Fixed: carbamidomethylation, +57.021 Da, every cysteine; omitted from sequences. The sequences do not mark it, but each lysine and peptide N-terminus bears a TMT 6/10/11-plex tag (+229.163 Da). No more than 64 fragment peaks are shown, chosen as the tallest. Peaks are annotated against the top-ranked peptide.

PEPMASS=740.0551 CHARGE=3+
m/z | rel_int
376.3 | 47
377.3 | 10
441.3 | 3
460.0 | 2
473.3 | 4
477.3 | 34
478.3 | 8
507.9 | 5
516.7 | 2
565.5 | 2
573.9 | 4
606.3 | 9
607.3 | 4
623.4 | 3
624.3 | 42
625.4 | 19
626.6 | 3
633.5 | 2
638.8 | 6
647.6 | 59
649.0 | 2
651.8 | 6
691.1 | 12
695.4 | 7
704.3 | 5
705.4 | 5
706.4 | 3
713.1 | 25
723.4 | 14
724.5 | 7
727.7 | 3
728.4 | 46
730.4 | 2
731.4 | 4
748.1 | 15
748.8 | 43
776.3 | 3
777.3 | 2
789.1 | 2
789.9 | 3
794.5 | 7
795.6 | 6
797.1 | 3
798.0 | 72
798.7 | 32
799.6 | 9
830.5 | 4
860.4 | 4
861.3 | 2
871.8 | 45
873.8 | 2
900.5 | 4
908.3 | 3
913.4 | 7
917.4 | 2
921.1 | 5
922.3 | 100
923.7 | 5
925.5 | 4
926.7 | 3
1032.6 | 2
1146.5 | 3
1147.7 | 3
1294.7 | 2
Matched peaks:
376.3 → y1
477.3 → y2
624.3 → y3
723.4 → y4
794.5 → y5
925.5 → y6
731.4 → b5
860.4 → b6
1032.6 → b8
516.7 → b8^2+
1146.5 → b9
573.9 → b9^2+
647.6 → b10^2+
713.1 → b11^2+
748.8 → b12^2+
798.0 → b13^2+
871.8 → b14^2+
922.3 → b15^2+
606.3 → y3-H2O
377.3 → y1 isotope
478.3 → y2 isotope
625.4 → y3 isotope
724.5 → y4 isotope
861.3 → b6 isotope
Putative peptide: LADDSETANFMAVFTK (very high)
Mods: only the fixed ones; Mass error: +1.9 ppm; Bond coverage: 10 of 15; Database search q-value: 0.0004; Organism: Paratrimastix pyriformis; Measured neutral mass: 2217.143 Da; Order not shown by the fragments: L1-S5, T7-A8

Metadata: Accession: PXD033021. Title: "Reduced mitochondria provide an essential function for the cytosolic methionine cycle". This sample is of Paratrimastix pyriformis origin. Sample conditions: material: cells; tmt channels: differential centrifugation subcellular fractions (LOPIT). enzyme=trypsin. These are CID spectra acquired on Orbitrap Fusion. The fragment scans are low resolution (about ±0.5 m/z).